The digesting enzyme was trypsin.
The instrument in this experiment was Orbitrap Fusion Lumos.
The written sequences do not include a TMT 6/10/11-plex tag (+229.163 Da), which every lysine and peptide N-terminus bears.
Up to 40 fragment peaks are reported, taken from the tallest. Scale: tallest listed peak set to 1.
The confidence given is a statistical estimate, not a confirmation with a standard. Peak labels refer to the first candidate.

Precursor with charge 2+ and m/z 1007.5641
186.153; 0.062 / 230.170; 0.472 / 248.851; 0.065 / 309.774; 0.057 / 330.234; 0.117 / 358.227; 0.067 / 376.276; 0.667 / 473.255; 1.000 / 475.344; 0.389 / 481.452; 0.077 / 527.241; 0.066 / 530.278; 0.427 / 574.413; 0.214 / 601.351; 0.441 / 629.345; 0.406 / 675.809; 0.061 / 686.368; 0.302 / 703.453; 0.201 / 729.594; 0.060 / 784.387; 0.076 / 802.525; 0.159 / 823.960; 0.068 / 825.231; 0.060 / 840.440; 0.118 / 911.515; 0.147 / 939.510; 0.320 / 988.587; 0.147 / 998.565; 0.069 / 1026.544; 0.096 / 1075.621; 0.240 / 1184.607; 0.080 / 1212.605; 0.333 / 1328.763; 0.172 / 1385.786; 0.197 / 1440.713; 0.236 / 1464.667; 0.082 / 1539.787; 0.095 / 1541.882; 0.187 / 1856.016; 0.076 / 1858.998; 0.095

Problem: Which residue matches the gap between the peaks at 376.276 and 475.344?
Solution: The gap is 99.068, which matches valine (V), residue mass 99.068.

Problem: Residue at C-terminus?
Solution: That is lysine (K).

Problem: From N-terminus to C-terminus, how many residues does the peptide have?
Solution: It contains 17 residues.

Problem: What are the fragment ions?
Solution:
whole tag 230.170
a2 330.234
b2 358.227
y1 376.276
b3 473.255
y2 475.344
b4 530.278
y3 574.413
a5 601.351
b5 629.345
b6 686.368
y4 703.453
y5 802.525
b8 840.440
a9 911.515
b9 939.510
y7 988.587
precursor-H2O²⁺ 998.565
b10 1026.544
y8 1075.621
a12 1184.607
b12 1212.605
y11 1328.763
y12 1385.786
b14 1440.713
b15 1539.787
y14 1541.882

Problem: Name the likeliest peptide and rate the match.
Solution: GADGVGPGVSGEVEVVK (confidence 0.99)

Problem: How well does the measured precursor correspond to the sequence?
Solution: The calculated m/z comes out at 1007.5647, for an error of -0.6 ppm.

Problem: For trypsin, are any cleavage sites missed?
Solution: No missed cleavages.

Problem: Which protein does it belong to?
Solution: Mitogen-activated protein kinase (MAPK3, A0A8C0RUD1), residues 17 to 33; the same sequence is also encoded elsewhere (other genes: 5).